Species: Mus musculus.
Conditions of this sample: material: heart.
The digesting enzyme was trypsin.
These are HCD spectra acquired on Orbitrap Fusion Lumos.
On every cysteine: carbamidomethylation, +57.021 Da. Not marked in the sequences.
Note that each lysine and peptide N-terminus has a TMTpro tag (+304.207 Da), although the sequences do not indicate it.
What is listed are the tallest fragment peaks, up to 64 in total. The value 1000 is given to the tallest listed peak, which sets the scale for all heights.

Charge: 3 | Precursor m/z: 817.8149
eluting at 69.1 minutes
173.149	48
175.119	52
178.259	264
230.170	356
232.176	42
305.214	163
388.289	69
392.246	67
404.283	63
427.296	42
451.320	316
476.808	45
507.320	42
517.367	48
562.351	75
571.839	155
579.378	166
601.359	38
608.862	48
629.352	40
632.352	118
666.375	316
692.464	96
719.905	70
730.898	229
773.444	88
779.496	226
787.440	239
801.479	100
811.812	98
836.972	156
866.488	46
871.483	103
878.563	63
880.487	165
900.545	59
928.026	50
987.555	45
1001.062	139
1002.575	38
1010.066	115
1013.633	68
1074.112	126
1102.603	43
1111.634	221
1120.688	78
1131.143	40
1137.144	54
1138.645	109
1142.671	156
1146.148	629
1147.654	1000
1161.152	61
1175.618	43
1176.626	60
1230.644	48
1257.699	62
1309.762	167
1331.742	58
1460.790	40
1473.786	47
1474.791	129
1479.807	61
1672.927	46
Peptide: SKQLEDELVSLQK, carrying a sodium ion in place of a proton (+21.982 Da) at an undetermined site
ID confidence: 90%
Protein match: Tropomyosin alpha-1 chain (Tpm1, P58771)
Protein positions: 36-48
Organism: Mus musculus
Neutral mass: 2450.423 Da
Peak annotations: intact tag at 305.214 | b1 at 392.246 | y1 at 451.320 | b3 2+ at 476.808 | y2-NH3 at 562.351 | y7 2+ at 571.839 | y2 at 579.378 | y8 2+ at 629.352 | y3 at 692.464 | b7 2+ at 730.898 | y4 at 779.496 | b8 2+ at 787.440 | parent-H2O 3+ at 811.812 | b9 2+ at 836.972 | b10-H2O 2+ at 871.483 | y5 at 878.563 | b10 2+ at 880.487 | b11-H2O 2+ at 928.026 | b12 2+ at 1001.062 | y7 at 1142.671 | y8 at 1257.699 | b6 at 1309.762 | b7 at 1460.790 | b9 at 1672.927